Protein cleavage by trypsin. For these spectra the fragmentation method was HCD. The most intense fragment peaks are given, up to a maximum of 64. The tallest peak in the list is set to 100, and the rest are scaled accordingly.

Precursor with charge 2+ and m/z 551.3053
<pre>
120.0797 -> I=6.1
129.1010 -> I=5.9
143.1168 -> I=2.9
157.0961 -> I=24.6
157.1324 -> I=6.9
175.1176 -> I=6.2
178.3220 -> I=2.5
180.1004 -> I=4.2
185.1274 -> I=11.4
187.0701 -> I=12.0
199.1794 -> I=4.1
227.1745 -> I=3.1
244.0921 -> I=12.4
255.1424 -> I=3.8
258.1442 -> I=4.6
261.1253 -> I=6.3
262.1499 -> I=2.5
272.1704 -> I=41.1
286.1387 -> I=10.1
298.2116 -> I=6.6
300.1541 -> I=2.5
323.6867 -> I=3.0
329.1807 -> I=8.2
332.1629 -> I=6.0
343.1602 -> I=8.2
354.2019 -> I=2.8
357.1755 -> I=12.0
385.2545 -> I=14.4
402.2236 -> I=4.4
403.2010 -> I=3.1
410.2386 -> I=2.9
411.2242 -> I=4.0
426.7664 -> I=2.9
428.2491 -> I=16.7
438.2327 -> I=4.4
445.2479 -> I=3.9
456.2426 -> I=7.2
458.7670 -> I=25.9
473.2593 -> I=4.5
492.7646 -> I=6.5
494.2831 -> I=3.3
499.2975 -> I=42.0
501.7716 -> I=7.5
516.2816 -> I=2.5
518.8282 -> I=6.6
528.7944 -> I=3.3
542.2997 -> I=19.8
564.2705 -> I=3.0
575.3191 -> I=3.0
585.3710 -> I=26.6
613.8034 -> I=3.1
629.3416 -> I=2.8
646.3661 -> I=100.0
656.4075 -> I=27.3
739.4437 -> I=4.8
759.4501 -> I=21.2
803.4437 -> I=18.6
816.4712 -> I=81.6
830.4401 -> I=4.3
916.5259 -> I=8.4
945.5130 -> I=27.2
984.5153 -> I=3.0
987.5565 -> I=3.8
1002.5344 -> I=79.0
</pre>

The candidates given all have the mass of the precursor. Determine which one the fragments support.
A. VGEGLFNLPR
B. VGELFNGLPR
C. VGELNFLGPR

A (VGEGLFNLPR).

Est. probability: 0.99
Explained peaks:
* 120.0797 = imm(F)
* 129.1010 = a2
* 157.0961 = b2
* 175.1176 = y1
* 187.0701 = internal GE
* 244.0921 = internal GEG
* 255.1424 = y2-17
* 258.1442 = a3
* 272.1704 = y2
* 286.1387 = b3
* 300.1541 = internal EGL
* 323.6867 = y5^2
* 343.1602 = b4
* 357.1755 = internal GEGL
* 385.2545 = y3
* 428.2491 = a5
* 438.2327 = b5-18
* 456.2426 = b5
* 473.2593 = y8^2
* 492.7646 = y9-18^2
* 499.2975 = y4
* 501.7716 = y9^2
* 542.2997 = precursor-18^2
* 629.3416 = y5-17
* 646.3661 = y5
* 759.4501 = y6
* 816.4712 = y7
* 830.4401 = b8
* 945.5130 = y8
* 984.5153 = y9-18
* 1002.5344 = y9